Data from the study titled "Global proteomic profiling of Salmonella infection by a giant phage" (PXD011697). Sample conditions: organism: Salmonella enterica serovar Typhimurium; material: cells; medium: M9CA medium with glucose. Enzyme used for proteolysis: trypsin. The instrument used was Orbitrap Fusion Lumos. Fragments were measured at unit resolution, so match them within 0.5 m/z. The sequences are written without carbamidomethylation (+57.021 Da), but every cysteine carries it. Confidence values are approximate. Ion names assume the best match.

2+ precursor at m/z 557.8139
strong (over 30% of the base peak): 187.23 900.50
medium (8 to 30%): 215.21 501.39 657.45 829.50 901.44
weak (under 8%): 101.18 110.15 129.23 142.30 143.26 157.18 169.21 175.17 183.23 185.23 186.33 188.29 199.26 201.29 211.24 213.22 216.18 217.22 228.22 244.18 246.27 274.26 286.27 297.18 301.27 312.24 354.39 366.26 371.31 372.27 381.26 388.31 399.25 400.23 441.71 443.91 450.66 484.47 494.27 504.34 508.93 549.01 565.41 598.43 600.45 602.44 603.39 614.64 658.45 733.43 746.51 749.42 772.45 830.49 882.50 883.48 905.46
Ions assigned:
175.17	y_1 +R
388.31	y_3 +NV
501.39	y_4 +L
600.45	y_5 +V
657.45	y_6 +G
772.45	y_7 +D
829.50	y_8 +G
900.50	y_9 +A
215.21	b_2 +TI
286.27	b_3 +A
882.50	y_9-H2O
187.23	a_2
549.01	precursor-H2O++
658.45	y_6 13C
830.49	y_8 13C
901.44	y_9 13C
Ranking:
* TIAGDGVLNVR [99%]
Chemical formula: C47H83N15O16 | Calculated monoisotopic mass: 1113.6142 Da | Cleavages seen: 8 of 10 | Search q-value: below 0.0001 | Neutral mass: 1113.613 Da | Order not fixed by the main ion series: T1-I2, N9-V10